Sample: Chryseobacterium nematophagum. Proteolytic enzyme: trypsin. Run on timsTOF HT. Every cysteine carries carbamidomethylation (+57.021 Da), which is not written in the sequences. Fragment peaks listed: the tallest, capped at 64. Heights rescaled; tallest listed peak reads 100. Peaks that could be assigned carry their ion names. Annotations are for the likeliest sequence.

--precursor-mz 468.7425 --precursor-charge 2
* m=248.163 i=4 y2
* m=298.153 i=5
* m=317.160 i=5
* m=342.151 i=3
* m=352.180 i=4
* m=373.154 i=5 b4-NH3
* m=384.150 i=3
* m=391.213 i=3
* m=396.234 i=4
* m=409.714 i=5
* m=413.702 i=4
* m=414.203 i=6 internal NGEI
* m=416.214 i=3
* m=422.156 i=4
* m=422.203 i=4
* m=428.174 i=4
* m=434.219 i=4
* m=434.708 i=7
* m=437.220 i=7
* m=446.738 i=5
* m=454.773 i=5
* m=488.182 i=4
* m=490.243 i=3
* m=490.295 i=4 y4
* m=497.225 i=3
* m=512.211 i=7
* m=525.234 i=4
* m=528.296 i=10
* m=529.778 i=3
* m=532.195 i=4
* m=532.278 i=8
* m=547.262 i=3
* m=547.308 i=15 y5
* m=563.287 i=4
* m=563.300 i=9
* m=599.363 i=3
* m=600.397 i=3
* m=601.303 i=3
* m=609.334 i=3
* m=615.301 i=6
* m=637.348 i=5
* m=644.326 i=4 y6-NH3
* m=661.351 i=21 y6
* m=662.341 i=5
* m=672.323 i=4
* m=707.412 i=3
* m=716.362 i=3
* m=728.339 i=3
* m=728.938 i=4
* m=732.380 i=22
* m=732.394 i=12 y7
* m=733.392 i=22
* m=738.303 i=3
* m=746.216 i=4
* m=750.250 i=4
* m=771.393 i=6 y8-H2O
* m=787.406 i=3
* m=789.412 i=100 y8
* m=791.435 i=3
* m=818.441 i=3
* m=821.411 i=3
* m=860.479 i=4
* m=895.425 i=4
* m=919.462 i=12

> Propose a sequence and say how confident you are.
FGANGEITK - near certain, 99%

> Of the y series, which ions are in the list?
y2, y4, y5, y6, y7 and y8.

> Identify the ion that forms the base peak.
The peak at m/z 789.412 is y8: the last 8 residues (GANGEITK), charge 1+.

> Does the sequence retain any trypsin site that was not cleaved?
No, none.

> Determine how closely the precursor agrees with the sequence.
Calculation gives m/z 468.7429, hence an error of -0.9 ppm.